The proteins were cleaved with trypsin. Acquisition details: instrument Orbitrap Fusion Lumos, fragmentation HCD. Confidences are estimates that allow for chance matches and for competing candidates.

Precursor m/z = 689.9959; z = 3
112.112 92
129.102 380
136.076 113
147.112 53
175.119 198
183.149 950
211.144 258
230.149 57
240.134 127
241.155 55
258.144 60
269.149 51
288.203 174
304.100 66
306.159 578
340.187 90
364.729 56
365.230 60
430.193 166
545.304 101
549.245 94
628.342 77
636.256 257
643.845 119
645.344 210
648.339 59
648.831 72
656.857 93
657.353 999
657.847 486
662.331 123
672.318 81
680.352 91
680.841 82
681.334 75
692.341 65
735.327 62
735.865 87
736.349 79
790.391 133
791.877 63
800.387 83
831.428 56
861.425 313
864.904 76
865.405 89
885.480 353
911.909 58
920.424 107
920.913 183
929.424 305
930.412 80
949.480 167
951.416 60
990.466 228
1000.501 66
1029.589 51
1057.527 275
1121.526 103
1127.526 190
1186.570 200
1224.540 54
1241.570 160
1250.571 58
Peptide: [+26.0157]-ALEEETKNHEAQIQDMR 0.85; another sequence or form 0.15
Modifications: an acetaldehyde adduct on the N-terminus; Matched intensity: 42%; Cleavages seen: 13 of 16; Measured neutral mass: 2066.966 Da
Peak annotations: {"175.119": "y1", "183.149": "a2", "211.144": "b2", "230.149": "int. TK", "306.159": "y2", "340.187": "b3", "549.245": "y4", "662.331": "y5", "735.865": "y12++", "790.391": "y6", "800.387": "y13++", "861.425": "y7", "864.904": "y14++", "865.405": "y14++ isotope", "920.424": "y15-H2O++", "920.913": "y15-NH3++", "929.424": "y15++", "990.466": "y8", "1127.526": "y9", "1224.540": "y10-NH3", "1241.570": "y10"}